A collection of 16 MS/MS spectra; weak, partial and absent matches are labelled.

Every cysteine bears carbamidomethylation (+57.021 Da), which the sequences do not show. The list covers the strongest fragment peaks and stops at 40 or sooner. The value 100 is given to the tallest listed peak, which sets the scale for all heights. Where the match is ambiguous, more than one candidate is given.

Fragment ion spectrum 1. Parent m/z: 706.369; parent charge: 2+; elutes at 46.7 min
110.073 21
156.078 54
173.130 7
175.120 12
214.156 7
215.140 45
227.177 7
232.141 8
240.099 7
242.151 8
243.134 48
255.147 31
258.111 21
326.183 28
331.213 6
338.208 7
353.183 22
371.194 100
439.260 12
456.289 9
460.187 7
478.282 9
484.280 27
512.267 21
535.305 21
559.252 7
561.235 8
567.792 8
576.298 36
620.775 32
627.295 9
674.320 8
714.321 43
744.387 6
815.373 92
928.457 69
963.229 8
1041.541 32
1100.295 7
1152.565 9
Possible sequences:
- IEQLLTSDWAVH 99%
Modified residues: none | Elemental formula: C64H98N16O20 | Taxon: Homo sapiens
Fragment annotation: 371.194 b3+ | 815.373 y7+ | 928.457 y8+ | 156.078 y1+ | 243.134 b2+ | 215.140 a2+ | 714.321 y6+ | 576.298 y10-H2O++ | 1041.541 y9+ | 255.147 y2+ | 326.183 y3+ | 484.280 b4+ | 353.183 b3-H2O+ | 110.073 immonium H | 258.111 int(EQ) | 512.267 y4+ | 627.295 y5+ | 1152.565 y10-NH3+ | 242.151 int(QL) | 214.156 int(QL-CO) | 240.099 int(EQ-H2O) | 227.177 int(LL) | 460.187 int(SDWA)

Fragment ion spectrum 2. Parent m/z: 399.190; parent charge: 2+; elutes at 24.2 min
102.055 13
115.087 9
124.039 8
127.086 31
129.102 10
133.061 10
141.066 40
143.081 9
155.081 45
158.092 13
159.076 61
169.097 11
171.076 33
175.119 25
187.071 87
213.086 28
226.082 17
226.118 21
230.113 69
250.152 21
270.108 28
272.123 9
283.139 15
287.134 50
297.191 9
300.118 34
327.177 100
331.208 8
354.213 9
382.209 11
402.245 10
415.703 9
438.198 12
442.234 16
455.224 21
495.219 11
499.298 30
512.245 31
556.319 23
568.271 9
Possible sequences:
- GEVGPAGPN 90%
Modified residues: none | Elemental formula: C33H52N10O13 | Taxon: Homo sapiens
Fragment annotation: 187.071 b2+ | 230.113 y2+ | 159.076 a2+ | 287.134 y3+ | 155.081 int(GP) | 127.086 int(GP-CO) | 512.245 y6+ | 213.086 y2-NH3+ | 270.108 y3-NH3+ | 226.118 int(GPA) | 455.224 y5+ | 283.139 int(GPAG) | 102.055 immonium E | 438.198 y5-NH3+ | 495.219 y6-NH3+ | 169.097 int(PA) | 133.061 y1+ | 568.271 b7+

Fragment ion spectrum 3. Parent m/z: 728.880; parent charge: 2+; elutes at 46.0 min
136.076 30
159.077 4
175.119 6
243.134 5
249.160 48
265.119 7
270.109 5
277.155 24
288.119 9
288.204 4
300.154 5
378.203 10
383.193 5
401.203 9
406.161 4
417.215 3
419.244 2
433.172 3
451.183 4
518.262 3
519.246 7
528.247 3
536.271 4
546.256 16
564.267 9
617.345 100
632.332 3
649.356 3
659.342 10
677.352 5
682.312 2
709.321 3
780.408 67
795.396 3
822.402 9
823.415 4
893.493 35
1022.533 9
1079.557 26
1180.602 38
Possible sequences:
- LYTGELYPTMIR 99%
Modified residues: none | Elemental formula: C67H105N15O19S | Taxon: Homo sapiens
Fragment annotation: 617.345 y5+ | 780.408 y6+ | 249.160 a2+ | 1180.602 y10+ | 893.493 y7+ | 136.076 immonium Y | 1079.557 y9+ | 277.155 b2+ | 546.256 b5-H2O+ | 659.342 b6-H2O+ | 378.203 b3+ | 1022.533 y8+ | 564.267 b5+ | 822.402 b7-H2O+ | 288.119 int(TGE) | 401.203 int(TGEL) | 265.119 int(YT) | 175.119 y1+ | 270.109 int(TGE-H2O) | 300.154 int(GEL) | 677.352 b6+ | 243.134 int(EL) | 536.271 a5+ | 288.204 y2+ | 159.077 int(TG) | 451.183 int(YTGE) | 649.356 a6+ | 417.215 b4-H2O+ | 419.244 y3+

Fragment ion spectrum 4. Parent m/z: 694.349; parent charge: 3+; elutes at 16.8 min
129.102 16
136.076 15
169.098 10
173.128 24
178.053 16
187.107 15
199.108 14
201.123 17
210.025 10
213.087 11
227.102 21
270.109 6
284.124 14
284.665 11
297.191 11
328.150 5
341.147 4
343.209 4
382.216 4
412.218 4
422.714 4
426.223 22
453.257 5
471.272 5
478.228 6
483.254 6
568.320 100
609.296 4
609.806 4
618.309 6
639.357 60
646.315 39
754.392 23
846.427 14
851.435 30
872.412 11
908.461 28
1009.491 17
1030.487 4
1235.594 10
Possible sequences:
- LSPAKDAYPETGPDAPQRPA 99%
Modified residues: none | Elemental formula: C91H141N25O31 | Taxon: Homo sapiens
Fragment annotation: 568.320 y5+ | 639.357 y6+ | 646.315 int(PAKDAY) | 851.435 y8+ | 908.461 y9+ | 173.128 a2+ | 754.392 y7+ | 426.223 y8++ | 227.102 int(PE) | 201.123 b2+ | 1009.491 y10+ | 136.076 immonium Y | 187.107 y2+ | 846.427 b8+ | 199.108 int(PE-CO) | 284.124 int(PDA) | 213.087 int(PD) | 297.191 int(PAK) | 284.665 y5++ | 1235.594 y12+ | 169.098 y2-H2O+ | 270.109 int(GPD) | 618.309 y12++ | 483.254 int(PAKDA) | 478.228 int(KDAY) | 471.272 y4+ | 328.150 int(PET) | 453.257 y4-H2O+ | 343.209 y3+ | 341.147 int(GPDA) | 412.218 int(PAKD) | 609.296 y12-H2O++

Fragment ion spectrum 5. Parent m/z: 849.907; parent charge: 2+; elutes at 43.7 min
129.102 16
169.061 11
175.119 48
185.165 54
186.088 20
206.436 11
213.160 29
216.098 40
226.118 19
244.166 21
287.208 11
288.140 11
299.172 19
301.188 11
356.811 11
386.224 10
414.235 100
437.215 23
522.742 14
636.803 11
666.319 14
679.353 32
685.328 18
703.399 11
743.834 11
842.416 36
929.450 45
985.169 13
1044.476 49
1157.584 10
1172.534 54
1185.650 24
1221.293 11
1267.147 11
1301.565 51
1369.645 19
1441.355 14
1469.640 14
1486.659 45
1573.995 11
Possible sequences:
- VLGQEQDSYGGKFDR 99%
Modified residues: none | Elemental formula: C73H111N21O26 | Taxon: Homo sapiens
Fragment annotation: 185.165 a2+ | 1172.534 y10+ | 1044.476 y9+ | 175.119 y1+ | 1486.659 y13+ | 929.450 y8+ | 842.416 y7+ | 679.353 y6+ | 213.160 b2+ | 437.215 y3+ | 186.088 int(GQ) | 299.172 int(LGQ) | 1469.640 y13-NH3+ | 522.742 y9++ | 743.834 y13++

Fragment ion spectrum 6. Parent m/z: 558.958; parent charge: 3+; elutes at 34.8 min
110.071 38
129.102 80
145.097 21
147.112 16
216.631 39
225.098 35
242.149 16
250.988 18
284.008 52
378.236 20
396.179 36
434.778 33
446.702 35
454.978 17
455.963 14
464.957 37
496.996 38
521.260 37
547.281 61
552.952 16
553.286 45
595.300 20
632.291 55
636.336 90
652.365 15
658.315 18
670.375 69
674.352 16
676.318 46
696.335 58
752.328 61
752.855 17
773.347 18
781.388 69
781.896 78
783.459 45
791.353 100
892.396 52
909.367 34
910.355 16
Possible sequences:
- LGLKEELTDEDREK 99%
Modified residues: none | Elemental formula: C70H119N19O28 | Taxon: Homo sapiens
Fragment annotation: 791.353 y6+ | 129.102 y1-H2O+ | 781.896 y13++ isotope | 670.375 b6+ | 781.388 y13++ | 547.281 y4+ | 696.335 y11++ | 632.291 y10++ | 892.396 y7+ | 676.318 y5+ | 553.286 precursor-NH3+++ | 783.459 b7+ | 216.631 y3++ | 521.260 y13+++ | 396.179 y6++ | 446.702 y7++ | 773.347 y6-H2O+ | 658.315 y5-H2O+ | 147.112 y1+ | 552.952 precursor-H2O+++ | 652.365 b6-H2O+

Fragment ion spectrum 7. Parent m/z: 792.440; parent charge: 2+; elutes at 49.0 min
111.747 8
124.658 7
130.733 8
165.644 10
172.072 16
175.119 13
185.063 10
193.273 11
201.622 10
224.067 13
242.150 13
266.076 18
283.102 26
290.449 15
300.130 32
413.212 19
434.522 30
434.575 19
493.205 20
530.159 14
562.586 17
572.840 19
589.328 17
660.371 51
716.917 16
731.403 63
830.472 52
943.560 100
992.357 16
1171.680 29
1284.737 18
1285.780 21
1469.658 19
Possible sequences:
- NGQLDIIVAAALTER 99%
Modified residues: none | Elemental formula: C68H118N20O23 | Taxon: Homo sapiens
Fragment annotation: 943.560 y9+ | 731.403 y7+ | 830.472 y8+ | 660.371 y6+ | 300.130 b3+ | 1171.680 y11+ | 283.102 b3-NH3+ | 413.212 b4+ | 1284.737 y12+ | 589.328 y5+ | 172.072 b2+ | 242.150 int(QL) | 175.119 y1+

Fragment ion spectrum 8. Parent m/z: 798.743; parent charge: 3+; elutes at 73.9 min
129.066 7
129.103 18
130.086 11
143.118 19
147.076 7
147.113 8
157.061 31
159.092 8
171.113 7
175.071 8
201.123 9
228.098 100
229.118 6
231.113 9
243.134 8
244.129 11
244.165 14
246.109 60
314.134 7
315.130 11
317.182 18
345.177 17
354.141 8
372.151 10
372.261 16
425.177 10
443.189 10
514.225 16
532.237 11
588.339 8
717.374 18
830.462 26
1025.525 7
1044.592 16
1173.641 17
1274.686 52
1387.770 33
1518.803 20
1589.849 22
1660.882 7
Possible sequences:
- SSAVSGGSTAAMITETIIETDKPK 99%
Modified residues: none | Elemental formula: C100H172N26O39S | Taxon: Homo sapiens
Fragment annotation: 228.098 b3-H2O+ | 246.109 b3+ | 1274.686 y11+ | 1387.770 y12+ | 157.061 b2-H2O+ | 830.462 y7+ | 1589.849 y14+ | 1518.803 y13+ | 143.118 int(AV-CO) | 129.103 y1-H2O+ | 717.374 y6+ | 317.182 a4+ | 345.177 b4+ | 1173.641 y10+ | 372.261 y3+ | 1044.592 y9+ | 244.165 y2+ | 244.129 int(DK) | 130.086 y1-NH3+ | 147.113 y1+ | 243.134 int(IE) | 175.071 b2+ | 588.339 y5+ | 171.113 int(AV) | 1660.882 y15+ | 1025.525 y20++ | 147.076 a2+

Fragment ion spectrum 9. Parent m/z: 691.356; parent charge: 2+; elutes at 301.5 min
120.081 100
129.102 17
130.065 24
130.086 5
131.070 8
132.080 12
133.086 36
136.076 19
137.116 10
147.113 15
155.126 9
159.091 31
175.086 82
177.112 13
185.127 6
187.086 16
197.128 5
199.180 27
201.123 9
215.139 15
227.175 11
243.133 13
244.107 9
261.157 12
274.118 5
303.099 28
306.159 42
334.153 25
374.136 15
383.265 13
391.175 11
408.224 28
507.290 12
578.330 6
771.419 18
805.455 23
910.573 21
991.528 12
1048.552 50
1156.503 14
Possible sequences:
- FWGWLNAVFNK 99%
Modified residues: none | Elemental formula: C70H92N16O14 | Taxon: Homo sapiens
Fragment annotation: 120.081 immonium F | 1048.552 y9+ | 306.159 a2+ | 159.091 immonium W | 408.224 y3+ | 334.153 b2+ | 805.455 y7+ | 129.102 y1-H2O+ | 147.113 y1+ | 991.528 y8+ | 507.290 y4+ | 261.157 y2+ | 391.175 b3+ | 244.107 int(WG) | 578.330 y5+ | 130.086 y1-NH3+

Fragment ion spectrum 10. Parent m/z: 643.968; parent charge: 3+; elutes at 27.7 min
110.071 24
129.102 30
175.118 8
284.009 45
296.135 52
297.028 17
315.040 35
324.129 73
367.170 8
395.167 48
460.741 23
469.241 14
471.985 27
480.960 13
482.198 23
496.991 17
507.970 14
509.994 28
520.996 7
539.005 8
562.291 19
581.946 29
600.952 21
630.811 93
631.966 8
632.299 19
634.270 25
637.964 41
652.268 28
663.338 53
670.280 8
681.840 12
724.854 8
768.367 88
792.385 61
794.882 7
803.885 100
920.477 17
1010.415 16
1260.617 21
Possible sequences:
- [+42.0106]-SGHASSTPGGEKETSATQR 99%
Modified residues: acetylation on the N-terminus | Elemental formula: C76H124N26O33 | Taxon: Homo sapiens
Fragment annotation: 803.885 y16++ | 630.811 y12++ | 768.367 y15++ | 324.129 b3+ | 792.385 y7+ | 663.338 y6+ | 296.135 a3+ | 395.167 b4+ | 637.964 precursor-H2O+++ | 581.946 y17+++ | 652.268 b7-H2O+ | 110.071 immonium H | 460.741 y8++ | 482.198 b5+ | 600.952 y18+++ | 1260.617 y12+ | 562.291 y5+ | 920.477 y8+ | 1010.415 b11+ | 469.241 int(PGGEK) | 175.118 y1+ | 724.854 y14++ | 367.170 a4+ | 670.280 b7+ | 794.882 y16-H2O++

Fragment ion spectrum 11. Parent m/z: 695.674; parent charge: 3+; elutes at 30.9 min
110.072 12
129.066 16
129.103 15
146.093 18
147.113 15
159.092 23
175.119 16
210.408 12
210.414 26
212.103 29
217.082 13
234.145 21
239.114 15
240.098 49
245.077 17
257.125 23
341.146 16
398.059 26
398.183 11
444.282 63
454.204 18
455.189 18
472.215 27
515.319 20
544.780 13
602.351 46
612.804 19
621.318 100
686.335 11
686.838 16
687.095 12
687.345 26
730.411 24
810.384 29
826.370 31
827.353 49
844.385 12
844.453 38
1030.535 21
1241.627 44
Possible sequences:
- [+42.0106]-SVDKDEKPNWNQSAPLSK 90%
Modified residues: acetylation on the N-terminus | Elemental formula: C90H141N25O32 | Taxon: Homo sapiens
Fragment annotation: 621.318 y11++ | 444.282 y4+ | 602.351 y6+ | 1241.627 y11+ | 844.453 y8+ | 212.103 int(PN) | 730.411 y7+ | 159.092 immonium W | 1030.535 y9+ | 234.145 y2+ | 515.319 y5+ | 612.804 y11-NH3++ | 245.077 int(DE) | 129.103 y1-H2O+ | 147.113 y1+ | 217.082 int(DE-CO) | 398.183 int(PNW)

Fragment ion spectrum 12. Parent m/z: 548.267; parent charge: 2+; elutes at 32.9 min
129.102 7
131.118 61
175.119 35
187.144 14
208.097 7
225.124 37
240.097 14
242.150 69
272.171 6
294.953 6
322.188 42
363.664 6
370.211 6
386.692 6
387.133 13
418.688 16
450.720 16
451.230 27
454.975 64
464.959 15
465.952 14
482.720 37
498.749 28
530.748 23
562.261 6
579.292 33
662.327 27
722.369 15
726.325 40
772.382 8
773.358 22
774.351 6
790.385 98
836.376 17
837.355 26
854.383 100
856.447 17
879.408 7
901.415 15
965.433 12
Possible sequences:
- LQQM[+15.9949]QEFR 99%
Modified residues: oxidation on M4 | Elemental formula: C46H74N14O15S | Taxon: Homo sapiens
Fragment annotation: 854.383 y6+ | 790.385 y6-CH4SO+ | 242.150 b2+ | 322.188 y2+ | 726.325 y5+ | 482.720 y7-H2O++ | 225.124 b2-NH3+ | 175.119 y1+ | 579.292 y4+ | 662.327 y5-CH4SO+ | 451.230 y3+ | 837.355 y6-NH3+ | 836.376 y6-H2O+ | 418.688 y6-H2O++ | 562.261 y4-NH3+ | 774.351 b6+ | 363.664 y5++ | 370.211 b3+

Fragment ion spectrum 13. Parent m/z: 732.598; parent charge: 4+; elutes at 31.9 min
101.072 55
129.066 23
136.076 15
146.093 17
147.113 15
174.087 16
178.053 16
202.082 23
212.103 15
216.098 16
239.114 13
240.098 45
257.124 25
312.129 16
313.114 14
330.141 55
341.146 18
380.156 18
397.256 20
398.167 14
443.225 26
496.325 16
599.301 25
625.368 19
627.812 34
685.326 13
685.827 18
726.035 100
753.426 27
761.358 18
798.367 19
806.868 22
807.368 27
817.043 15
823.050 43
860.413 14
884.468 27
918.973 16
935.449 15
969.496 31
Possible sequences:
- QGASKN[+0.9840]SQLGQSKDQDGPSEMQEVHLK 35%
- QGASKNSQ[+0.9840]LGQSKDQDGPSEMQEVHLK 20%
- QGASKNSQLGQ[+0.9840]SKDQDGPSEMQEVHLK 15%
- QGASKNSQLGQSKDQ[+0.9840]DGPSEMQEVHLK 5%
The site of the modification is ambiguous.
Fragment annotation, assuming the first: 101.072 a1+ | 240.098 b3-NH3+ | 627.812 y11++ | 807.368 y14++ isotope | 884.468 y7+ | 753.426 y6+ | 599.301 y10++ | 257.124 b3+ | 806.868 y14++ | 397.256 y3+ | 625.368 y5+ | 685.827 y12++ isotope | 216.098 int(GAS) | 496.325 y4+ | 147.113 y1+ | 398.167 int(QDGP) | 685.326 y12++ | 239.114 b3-H2O+

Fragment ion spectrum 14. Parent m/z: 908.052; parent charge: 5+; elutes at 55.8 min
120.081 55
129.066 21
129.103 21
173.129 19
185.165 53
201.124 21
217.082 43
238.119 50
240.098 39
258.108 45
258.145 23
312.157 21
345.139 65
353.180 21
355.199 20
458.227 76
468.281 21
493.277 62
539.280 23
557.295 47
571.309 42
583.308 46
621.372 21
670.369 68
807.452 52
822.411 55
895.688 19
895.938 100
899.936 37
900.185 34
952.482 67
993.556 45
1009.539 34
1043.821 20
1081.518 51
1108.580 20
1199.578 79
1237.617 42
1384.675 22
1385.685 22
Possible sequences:
- [+42.0106]-QGHQDQSIRIQRMLPRNCQMLLFSATFEDSVWKFAQK 90%
Modified residues: acetylation on the N-terminus | Elemental formula: C199H311N59O57S3
Fragment annotation: 895.938 y15++ | 952.482 y16++ | 493.277 y4+ | 822.411 y14++ | 120.081 immonium F | 807.452 y6+ | 993.556 y8+ | 1237.617 y10+ | 258.145 y2-NH3+ | 1385.685 y11+ isotope | 1384.675 y11+ | 129.103 y1-H2O+ | 621.372 y5+ | 1108.580 y9+

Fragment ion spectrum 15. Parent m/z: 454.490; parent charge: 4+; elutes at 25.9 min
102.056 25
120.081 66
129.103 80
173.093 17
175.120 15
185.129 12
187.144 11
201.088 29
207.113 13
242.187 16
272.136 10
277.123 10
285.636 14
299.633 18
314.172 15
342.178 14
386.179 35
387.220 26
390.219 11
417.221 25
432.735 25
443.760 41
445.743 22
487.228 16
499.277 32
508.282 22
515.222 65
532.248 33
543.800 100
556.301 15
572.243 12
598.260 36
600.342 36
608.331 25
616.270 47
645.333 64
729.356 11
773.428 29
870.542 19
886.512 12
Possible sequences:
- RDNETLAELKIDNQR 99%
Modified residues: none | Elemental formula: C74H127N25O28 | Taxon: Homo sapiens
Fragment annotation: 543.800 y9++ | 515.222 b4+ | 645.333 y5+ | 616.270 b5+ | 443.760 y7++ | 600.342 y10++ | 598.260 b5-H2O+ | 386.179 b3+ | 532.248 y4+ | 499.277 y8-H2O++ | 773.428 y6+ | 201.088 int(AE) | 387.220 y6++ | 102.056 immonium E | 417.221 y3+ | 508.282 y8++ | 299.633 b5-H2O++ | 173.093 int(AE-CO) | 242.187 int(LK) | 487.228 a4+ | 314.172 int(LAE) | 175.120 y1+ | 185.129 int(LA) | 886.512 y7+ | 729.356 b6+ | 272.136 b2+

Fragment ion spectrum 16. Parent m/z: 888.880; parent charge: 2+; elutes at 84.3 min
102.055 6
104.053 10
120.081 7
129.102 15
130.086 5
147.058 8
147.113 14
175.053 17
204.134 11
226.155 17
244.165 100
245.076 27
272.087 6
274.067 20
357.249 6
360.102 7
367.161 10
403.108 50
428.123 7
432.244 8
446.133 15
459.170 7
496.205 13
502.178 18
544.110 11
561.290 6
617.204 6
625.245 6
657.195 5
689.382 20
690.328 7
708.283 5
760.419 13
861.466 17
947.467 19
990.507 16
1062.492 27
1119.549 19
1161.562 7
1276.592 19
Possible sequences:
- [+42.0106]-DDEVDVDGTVEEDLGK 90%
Modified residues: acetylation on the N-terminus | Elemental formula: C72H113N17O35 | Taxon: Homo sapiens
Fragment annotation: 1062.492 y10+ | 245.076 a2+ | 1276.592 y12+ | 947.467 y9+ | 129.102 y1-H2O+ | 147.113 y1+ | 204.134 y2+ | 432.244 y4+ | 690.328 y6+ | 459.170 int(DEVD) | 1161.562 y11+ | 561.290 y5+ | 102.055 immonium E | 130.086 y1-NH3+

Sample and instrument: In terms of species, the sample is from Homo sapiens. These are HCD spectra.